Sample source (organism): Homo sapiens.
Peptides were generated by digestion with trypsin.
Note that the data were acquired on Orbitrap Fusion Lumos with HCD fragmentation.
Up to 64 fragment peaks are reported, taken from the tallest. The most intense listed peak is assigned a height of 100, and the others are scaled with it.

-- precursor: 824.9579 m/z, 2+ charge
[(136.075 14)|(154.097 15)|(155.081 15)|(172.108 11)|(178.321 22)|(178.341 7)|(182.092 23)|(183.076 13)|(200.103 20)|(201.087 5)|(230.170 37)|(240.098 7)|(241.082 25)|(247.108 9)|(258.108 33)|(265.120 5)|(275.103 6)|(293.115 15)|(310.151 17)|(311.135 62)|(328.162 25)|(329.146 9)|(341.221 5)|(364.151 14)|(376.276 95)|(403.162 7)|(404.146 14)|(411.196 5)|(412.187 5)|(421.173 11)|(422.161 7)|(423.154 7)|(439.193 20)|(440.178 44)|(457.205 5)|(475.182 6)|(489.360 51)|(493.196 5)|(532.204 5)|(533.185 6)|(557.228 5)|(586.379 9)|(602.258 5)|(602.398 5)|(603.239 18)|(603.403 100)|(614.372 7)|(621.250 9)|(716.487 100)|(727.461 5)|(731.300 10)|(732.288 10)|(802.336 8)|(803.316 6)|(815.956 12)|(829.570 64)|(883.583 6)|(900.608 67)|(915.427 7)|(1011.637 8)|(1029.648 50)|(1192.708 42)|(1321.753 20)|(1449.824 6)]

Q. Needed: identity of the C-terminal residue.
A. Lysine (K)

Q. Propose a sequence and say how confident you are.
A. {"QAQEYEALLNIK(tmt)": 0.99}

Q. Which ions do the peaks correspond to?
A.
136.075,immonium Y
172.108,a2
182.092,b2-H2O
183.076,b2-NH3
200.103,b2
201.087,internal EA
230.170,intact tag
240.098,internal QE-H2O
258.108,internal QE
265.120,internal EY-CO
275.103,internal EY-H2O
293.115,internal EY
310.151,b3-H2O
311.135,b3-NH3
328.162,b3
329.146,internal AQE
341.221,internal LLN
364.151,internal YEA
376.276,y1
403.162,internal QEY-H2O
421.173,internal QEY
439.193,b4-H2O
440.178,b4-NH3
457.205,b4
489.360,y2
493.196,internal EYEA
586.379,y3-NH3
602.258,b5-H2O
603.239,b5-NH3
603.403,y3
716.487,y4
731.300,b6-H2O
732.288,b6-NH3
802.336,b7-H2O
803.316,b7-NH3
815.956,p-H2O^2
829.570,y5
883.583,y6-NH3
900.608,y6
915.427,b8-H2O
1011.637,y7-H2O
1029.648,y7
1192.708,y8
1321.753,y9
1449.824,y10

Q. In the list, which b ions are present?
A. b2, b3 and b4.